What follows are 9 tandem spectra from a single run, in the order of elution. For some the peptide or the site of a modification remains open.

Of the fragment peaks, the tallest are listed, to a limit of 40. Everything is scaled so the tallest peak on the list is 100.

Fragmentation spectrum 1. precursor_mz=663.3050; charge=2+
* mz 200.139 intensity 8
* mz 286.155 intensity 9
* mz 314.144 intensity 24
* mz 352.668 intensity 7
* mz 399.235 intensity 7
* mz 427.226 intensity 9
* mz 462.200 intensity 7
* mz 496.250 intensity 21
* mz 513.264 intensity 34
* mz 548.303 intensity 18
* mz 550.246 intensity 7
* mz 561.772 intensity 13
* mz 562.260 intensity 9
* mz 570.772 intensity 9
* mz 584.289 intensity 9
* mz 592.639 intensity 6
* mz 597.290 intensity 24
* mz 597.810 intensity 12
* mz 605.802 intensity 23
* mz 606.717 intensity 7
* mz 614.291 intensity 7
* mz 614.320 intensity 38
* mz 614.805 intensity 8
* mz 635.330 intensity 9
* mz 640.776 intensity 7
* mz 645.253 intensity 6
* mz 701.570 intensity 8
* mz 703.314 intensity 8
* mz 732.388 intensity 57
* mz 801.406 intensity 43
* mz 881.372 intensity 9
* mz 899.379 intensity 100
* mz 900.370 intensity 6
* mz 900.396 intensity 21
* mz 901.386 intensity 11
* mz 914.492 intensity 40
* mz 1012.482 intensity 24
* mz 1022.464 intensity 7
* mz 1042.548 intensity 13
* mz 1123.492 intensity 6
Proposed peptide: ANQIS[Phospho]PSNSSLK
Estimated probability: 99%
Modified residues: phosphorylation on S5
Backbone bonds with an ion: 6 of 11
Fragment assignments: {"y8": 899.379, "y7": 732.388, "y8-98": 801.406, "y9-98": 914.492, "parent-98^2+": 614.320, "b3": 314.144, "y9": 1012.482, "b5-98": 496.250, "y5": 548.303, "y10-98": 1042.548, "y10-18^2+": 561.772, "y10^2+": 570.772, "y8-18": 881.372, "b4": 427.226, "a3": 286.155, "y6": 635.330, "y10-17^2+": 562.260, "a4": 399.235, "y10-17": 1123.492}

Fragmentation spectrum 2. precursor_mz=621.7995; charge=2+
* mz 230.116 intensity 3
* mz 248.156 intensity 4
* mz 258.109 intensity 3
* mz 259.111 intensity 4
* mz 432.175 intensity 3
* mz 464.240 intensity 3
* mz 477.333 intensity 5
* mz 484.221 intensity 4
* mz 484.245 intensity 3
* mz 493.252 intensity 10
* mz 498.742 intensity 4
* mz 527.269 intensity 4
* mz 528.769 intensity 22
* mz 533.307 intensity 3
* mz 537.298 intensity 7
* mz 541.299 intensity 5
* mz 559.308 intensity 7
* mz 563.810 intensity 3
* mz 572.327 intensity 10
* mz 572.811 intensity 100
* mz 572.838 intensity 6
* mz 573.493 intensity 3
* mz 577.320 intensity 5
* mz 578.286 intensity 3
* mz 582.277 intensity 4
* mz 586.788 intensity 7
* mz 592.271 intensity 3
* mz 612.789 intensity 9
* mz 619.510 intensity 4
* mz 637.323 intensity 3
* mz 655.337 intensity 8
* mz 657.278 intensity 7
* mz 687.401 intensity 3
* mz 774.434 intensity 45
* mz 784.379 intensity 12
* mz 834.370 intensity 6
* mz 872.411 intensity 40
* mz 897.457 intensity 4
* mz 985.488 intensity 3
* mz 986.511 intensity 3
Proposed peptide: ADAISKS[Phospho]ELTK
Estimated probability: 90%
Alternative assignments: ADAIS[Phospho]KSELTK (5%)
These differ only in where the modification sits.
Modified residues: phosphorylation on S7
Backbone bonds with an ion: 5 of 10
Fragment assignments (best match): {"parent-98^2+": 572.811, "y7-98": 774.434, "y7": 872.411, "y9^2+": 528.769, "b8-98": 784.379, "y8^2+": 493.252, "parent-18^2+": 612.789, "b7-98": 655.337, "y5": 657.278, "y10-98^2+": 537.298, "y5-98": 559.308, "y2": 248.156, "b9-98": 897.457, "a3": 230.116, "y8": 985.488, "b3": 258.109, "y6-98": 687.401, "y8-18^2+": 484.245}

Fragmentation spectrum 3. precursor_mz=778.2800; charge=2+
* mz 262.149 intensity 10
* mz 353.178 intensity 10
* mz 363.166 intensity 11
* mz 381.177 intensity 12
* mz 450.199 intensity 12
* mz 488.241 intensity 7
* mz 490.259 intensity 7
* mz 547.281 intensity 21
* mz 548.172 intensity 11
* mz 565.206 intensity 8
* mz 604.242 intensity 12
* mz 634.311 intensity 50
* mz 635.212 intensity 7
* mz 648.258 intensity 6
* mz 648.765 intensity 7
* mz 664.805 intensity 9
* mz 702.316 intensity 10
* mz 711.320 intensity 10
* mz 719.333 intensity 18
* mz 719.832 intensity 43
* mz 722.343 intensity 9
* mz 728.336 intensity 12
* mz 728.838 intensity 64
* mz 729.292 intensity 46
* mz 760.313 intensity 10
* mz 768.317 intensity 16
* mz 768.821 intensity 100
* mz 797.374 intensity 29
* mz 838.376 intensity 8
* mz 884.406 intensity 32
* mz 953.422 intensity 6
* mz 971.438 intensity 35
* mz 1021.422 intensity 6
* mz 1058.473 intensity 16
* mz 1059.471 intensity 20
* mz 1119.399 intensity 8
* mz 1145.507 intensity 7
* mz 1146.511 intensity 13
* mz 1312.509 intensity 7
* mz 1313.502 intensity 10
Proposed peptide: YSDAS[Phospho]DDSFSEPR
Estimated probability: 80%
Alternative assignments: YSDASDDS[Phospho]FSEPR (5%)
These differ only in where the modification sits.
Fragment assignments (best match): {"parent-98^2+": 729.292, "y11-98^2+": 604.242, "y6": 722.343, "y9": 1119.399, "y4": 488.241, "y9-98": 1021.422}

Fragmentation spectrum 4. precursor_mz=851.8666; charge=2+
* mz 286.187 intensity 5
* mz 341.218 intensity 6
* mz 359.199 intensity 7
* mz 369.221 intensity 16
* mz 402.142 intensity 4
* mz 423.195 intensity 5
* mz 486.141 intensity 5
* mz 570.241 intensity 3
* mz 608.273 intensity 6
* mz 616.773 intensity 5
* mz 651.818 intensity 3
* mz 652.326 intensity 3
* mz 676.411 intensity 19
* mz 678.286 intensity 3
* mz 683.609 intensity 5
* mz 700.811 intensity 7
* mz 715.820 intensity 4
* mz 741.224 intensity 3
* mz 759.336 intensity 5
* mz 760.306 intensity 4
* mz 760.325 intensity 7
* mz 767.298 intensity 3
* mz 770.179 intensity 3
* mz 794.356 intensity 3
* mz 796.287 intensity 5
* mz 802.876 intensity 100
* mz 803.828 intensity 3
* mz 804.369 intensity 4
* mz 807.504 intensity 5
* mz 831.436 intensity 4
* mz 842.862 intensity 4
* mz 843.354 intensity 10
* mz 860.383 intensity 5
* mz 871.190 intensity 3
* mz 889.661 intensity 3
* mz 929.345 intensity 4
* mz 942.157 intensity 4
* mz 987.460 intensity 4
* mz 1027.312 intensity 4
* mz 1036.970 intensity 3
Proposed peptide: DAS[Phospho]DGEDEKPPLPPR
Estimated probability: 90%
Modified residues: phosphorylation on S3
Backbone bonds with an ion: 4 of 14
Fragment assignments: {"parent-98^2+": 802.876, "y6": 676.411, "y3": 369.221, "parent-17^2+": 843.354, "parent-18^2+": 842.862, "b14-98^2+": 715.820, "b9": 1027.312, "b9-98": 929.345, "y14^2+": 794.356, "b7": 770.179}

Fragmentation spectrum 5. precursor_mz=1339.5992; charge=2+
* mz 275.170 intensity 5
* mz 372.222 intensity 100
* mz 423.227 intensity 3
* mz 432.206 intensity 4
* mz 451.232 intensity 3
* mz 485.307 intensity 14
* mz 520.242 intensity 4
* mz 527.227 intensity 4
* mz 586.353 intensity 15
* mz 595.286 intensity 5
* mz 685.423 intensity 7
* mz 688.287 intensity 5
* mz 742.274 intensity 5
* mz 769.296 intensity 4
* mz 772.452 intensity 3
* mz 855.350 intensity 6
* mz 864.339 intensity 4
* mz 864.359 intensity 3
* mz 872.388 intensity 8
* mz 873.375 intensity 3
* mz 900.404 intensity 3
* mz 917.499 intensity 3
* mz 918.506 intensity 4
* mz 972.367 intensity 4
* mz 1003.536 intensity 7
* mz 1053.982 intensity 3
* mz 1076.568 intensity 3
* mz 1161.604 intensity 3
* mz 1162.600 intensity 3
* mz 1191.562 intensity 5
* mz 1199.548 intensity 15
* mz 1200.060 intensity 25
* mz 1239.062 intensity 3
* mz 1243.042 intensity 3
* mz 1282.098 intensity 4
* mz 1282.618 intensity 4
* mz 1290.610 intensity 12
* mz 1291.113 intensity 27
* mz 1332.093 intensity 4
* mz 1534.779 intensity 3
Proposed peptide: LS[Phospho]PGNSGNYSSGASSASASGSSVTIPQK
Estimated probability: 80%
Fragment assignments: {"y3": 372.222, "parent-98^2+ isotope": 1291.113, "y26^2+ isotope": 1200.060, "y5": 586.353, "y26^2+": 1199.548, "y4": 485.307, "parent-98^2+": 1290.610, "b9-98": 872.388, "y10": 1003.536, "y6": 685.423, "y2": 275.170, "b7-98": 595.286, "b5-98": 451.232, "y7": 772.452, "y12 isotope": 1162.600, "y12": 1161.604}

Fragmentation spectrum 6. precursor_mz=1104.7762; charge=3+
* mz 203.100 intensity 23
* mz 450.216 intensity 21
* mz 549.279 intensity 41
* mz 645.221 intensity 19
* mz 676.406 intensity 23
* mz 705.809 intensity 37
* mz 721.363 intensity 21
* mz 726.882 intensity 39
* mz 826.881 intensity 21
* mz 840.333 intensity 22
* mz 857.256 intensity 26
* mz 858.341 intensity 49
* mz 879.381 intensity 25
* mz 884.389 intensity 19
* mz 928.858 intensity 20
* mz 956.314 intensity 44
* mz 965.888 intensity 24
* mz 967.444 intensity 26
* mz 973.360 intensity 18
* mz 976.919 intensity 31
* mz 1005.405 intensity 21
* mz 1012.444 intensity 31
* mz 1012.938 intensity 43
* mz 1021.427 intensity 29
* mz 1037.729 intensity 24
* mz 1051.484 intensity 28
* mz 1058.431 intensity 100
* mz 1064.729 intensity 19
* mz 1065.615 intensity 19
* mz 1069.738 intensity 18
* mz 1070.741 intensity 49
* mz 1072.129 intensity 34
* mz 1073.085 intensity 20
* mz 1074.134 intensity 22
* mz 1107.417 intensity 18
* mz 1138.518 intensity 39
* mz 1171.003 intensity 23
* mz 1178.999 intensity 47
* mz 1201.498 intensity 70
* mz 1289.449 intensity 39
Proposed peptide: TTS[Phospho]EDNEVFGEADANQNNGTSSQDTAVTDSK
Estimated probability: 65%
Alternative assignments: T[Phospho]TSEDNEVFGEADANQNNGTSSQDTAVTDSK (15%); TT[Phospho]SEDNEVFGEADANQNNGTSSQDTAVTDSK (5%)
These differ only in where the modification sits.
Fragment assignments (best match): {"b8-98": 858.341, "y23^2+": 1178.999, "b8": 956.314, "y20^2+ isotope": 1012.938, "y5": 549.279, "b11": 1289.449, "y11": 1138.518, "y14^2+": 705.809, "parent-98^3+": 1072.129, "y19^2+": 976.919, "y20^2+": 1012.444, "y10": 1051.484, "b7": 857.256, "b2": 203.100, "b9-98": 1005.405, "y4": 450.216, "y7": 721.363, "y16^2+": 826.881}

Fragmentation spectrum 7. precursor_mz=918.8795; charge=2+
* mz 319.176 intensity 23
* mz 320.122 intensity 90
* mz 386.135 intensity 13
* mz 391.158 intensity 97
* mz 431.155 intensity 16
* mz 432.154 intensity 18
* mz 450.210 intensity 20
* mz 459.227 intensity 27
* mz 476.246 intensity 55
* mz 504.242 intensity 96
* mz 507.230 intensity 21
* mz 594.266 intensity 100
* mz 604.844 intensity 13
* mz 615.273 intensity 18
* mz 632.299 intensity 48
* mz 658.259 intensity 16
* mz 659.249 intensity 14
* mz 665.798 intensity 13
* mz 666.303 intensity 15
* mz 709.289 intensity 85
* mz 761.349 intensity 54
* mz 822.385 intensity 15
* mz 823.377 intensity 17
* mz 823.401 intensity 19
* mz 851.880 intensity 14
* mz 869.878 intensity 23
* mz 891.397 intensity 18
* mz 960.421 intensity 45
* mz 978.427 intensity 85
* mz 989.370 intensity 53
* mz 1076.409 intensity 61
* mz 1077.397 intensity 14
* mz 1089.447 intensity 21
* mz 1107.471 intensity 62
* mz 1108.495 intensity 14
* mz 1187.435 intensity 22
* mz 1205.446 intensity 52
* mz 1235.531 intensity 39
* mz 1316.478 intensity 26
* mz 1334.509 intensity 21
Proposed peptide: GFDALQESS[Phospho]LDSGMSGR
Estimated probability: 99%
Modified residues: phosphorylation on S9
Backbone bonds with an ion: 11 of 16
Fragment assignments: {"y6": 594.266, "b4": 391.158, "b5": 504.242, "b3": 320.122, "y7": 709.289, "y10-98": 978.427, "y11-98": 1107.471, "y10": 1076.409, "a5": 476.246, "b7": 761.349, "y9": 989.370, "y11": 1205.446, "b6": 632.299, "y12-98": 1235.531, "y12-17": 1316.478, "y3": 319.176, "parent-98^2+": 869.878, "y11-18": 1187.435, "y5": 507.230, "y4": 450.210, "b6-17": 615.273, "y9-98": 891.397}

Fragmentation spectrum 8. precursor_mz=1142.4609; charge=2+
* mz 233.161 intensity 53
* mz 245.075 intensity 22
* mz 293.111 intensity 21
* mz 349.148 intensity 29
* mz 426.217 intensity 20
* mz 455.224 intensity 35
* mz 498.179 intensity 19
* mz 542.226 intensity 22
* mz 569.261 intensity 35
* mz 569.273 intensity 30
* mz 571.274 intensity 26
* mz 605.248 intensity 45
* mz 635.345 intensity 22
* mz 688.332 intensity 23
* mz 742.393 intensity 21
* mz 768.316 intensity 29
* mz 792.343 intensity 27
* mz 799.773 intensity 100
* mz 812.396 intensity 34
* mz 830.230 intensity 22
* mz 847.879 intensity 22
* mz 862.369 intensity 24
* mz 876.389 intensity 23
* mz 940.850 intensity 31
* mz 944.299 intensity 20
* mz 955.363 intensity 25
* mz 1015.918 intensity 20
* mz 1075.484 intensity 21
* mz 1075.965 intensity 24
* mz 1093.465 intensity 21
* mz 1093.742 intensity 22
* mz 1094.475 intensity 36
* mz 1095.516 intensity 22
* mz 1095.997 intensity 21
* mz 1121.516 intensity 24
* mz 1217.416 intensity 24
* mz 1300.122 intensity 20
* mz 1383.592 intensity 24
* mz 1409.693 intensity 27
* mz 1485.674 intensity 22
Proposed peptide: IFDNDPTQDEMS[Phospho]LEGSSYR
Estimated probability: 50%
Fragment assignments: {"a2": 233.161, "b5": 605.248, "y5": 569.273, "y12-98": 1383.592, "parent-98^2+": 1093.465}

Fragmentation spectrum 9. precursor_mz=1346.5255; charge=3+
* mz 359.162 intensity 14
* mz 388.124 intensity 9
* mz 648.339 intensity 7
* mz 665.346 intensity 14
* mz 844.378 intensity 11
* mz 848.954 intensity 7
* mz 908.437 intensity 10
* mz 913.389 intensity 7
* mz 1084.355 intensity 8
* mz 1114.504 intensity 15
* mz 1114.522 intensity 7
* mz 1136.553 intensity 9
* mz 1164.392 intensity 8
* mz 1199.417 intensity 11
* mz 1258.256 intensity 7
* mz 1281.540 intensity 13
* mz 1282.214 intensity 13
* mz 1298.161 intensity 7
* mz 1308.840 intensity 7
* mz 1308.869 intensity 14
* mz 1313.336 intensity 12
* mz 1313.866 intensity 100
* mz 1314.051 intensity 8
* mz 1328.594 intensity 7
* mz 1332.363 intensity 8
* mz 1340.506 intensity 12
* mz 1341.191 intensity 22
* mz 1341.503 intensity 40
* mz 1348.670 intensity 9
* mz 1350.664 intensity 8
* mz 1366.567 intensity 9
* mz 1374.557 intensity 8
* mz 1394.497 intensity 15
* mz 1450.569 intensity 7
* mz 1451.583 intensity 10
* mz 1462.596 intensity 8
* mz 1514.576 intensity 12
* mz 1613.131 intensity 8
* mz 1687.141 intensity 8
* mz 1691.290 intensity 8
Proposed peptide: RSDVQEES[Phospho]EGS[Phospho]DTDDNKDSAAFEDNEVQDEFLEK
Estimated probability: 45%
Alternative assignments: RSDVQEES[Phospho]EGSDT[Phospho]DDNKDSAAFEDNEVQDEFLEK (20%); RSDVQEESEGS[Phospho]DT[Phospho]DDNKDSAAFEDNEVQDEFLEK (10%); RSDVQEES[Phospho]EGSDTDDNKDS[Phospho]AAFEDNEVQDEFLEK (5%)
These differ only in where the modification sits.
Fragment assignments (best match): {"parent-98^3+": 1313.866, "b24^2+": 1394.497, "y19^2+": 1114.504, "b3": 359.162, "y5": 665.346, "parent-18^3+": 1340.506, "b7": 844.378, "y7": 908.437, "y9": 1136.553, "b18^2+": 1084.355, "b29^2+": 1687.141, "y28-98^2+": 1613.131, "b8-98": 913.389}

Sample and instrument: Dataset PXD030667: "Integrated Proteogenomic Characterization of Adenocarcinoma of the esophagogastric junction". Sample: Homo sapiens. The enzyme used for digestion was trypsin. Instrument: autoflex.